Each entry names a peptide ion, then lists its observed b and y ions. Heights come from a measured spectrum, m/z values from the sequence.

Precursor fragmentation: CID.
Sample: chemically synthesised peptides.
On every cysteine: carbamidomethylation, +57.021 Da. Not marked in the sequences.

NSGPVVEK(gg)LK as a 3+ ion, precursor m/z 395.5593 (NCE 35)
130.602;30 "y2^2",
147.113;60 "y1",
202.082;110 "b2",
251.671;50 "y3^2",
259.104;20 "b3",
260.197;240 "y2",
316.192;190 "y4^2",
356.156;50 "b4",
365.727;350 "y5^2",
415.261;20 "y6^2",
455.225;450 "b5",
463.787;350 "y7^2",
492.298;999 "y8^2",
502.335;420 "y3",
519.783;40 "b9^2",
535.814;669 "y9^2",
554.293;130 "b6",
631.377;539 "y4",
683.336;20 "b7",
730.446;70 "y5"

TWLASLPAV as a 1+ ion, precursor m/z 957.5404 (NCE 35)
399.260;10 "y4",
401.218;31 "b3",
472.255;10 "b4",
486.292;42 "y5",
557.329;21 "y6",
559.287;62 "b5",
670.413;52 "y7",
672.372;999 "b6",
769.424;52 "b7",
840.461;291 "b8"

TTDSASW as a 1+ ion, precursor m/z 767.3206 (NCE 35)
292.129;101 "y2",
318.130;61 "b3",
363.166;40 "y3",
405.162;192 "b4",
450.198;81 "y4",
476.199;908 "b5",
563.231;999 "b6",
565.225;131 "y5",
666.273;10 "y6"

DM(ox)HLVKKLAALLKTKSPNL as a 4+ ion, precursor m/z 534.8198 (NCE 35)
246.145;33 "y2",
257.110;17 "b4^2",
263.070;33 "b2",
290.162;17 "b7^3",
330.190;50 "y6^2",
343.198;100 "y3",
370.692;17 "b6^2",
385.908;67 "y11^3",
394.237;50 "y7^2",
400.129;50 "b3",
423.603;33 "y12^3",
430.230;100 "y4",
434.739;133 "b7^2",
450.779;100 "y8^2",
466.301;266 "y13^3",
491.281;183 "b8^2",
493.302;166 "b13^3",
507.321;200 "y9^2",
508.999;150 "y14^3",
513.213;150 "b4",
526.800;682 "b9^2",
526.985;67 "b14^3",
542.840;67 "y10^2",
558.325;83 "y5",
562.318;133 "b10^2",
569.683;150 "b15^3",
578.358;166 "y11^2",
579.717;183 "y16^3",
598.694;266 "b16^3",
612.281;200 "b5",
618.860;266 "b11^2",
625.403;999 "y17^3",
631.045;166 "b17^3",
634.900;400 "y12^2",
659.372;383 "y6",
669.059;266 "b18^3",
674.415;33 "y18^3",
675.402;583 "b12^2",
698.948;283 "y13^2",
739.450;133 "b13^2",
740.376;83 "b6",
762.995;33 "y14^2",
787.467;117 "y7",
789.974;33 "b14^2",
812.530;50 "y15^2",
869.072;17 "y16^2",
900.551;17 "y8",
937.601;17 "y17^2"

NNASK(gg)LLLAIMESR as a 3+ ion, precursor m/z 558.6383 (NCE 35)
175.119;30 "y1",
229.093;70 "b2",
261.621;20 "y4^2",
262.151;180 "y2",
300.130;80 "b3",
318.163;80 "y5^2",
353.681;40 "y6^2",
371.696;30 "b6^2",
387.162;30 "b4",
391.194;490 "y3",
410.223;160 "y7^2",
428.238;110 "b7^2",
466.765;60 "y8^2",
484.780;440 "b8^2",
520.298;729 "b9^2",
522.234;999 "y4",
523.307;220 "y9^2",
576.840;719 "b10^2",
629.300;40 "b5",
635.318;759 "y5",
642.361;480 "b11^2",
644.376;30 "y10^2",
687.892;120 "y11^2",
706.355;529 "y6",
723.411;320 "y12^2",
742.384;90 "b6",
750.398;100 "b13^2",
780.432;30 "y13^2",
819.439;140 "y7",
855.468;120 "b7",
932.523;10 "y8",
968.552;50 "b8",
1039.589;90 "b9",
1152.674;10 "b10"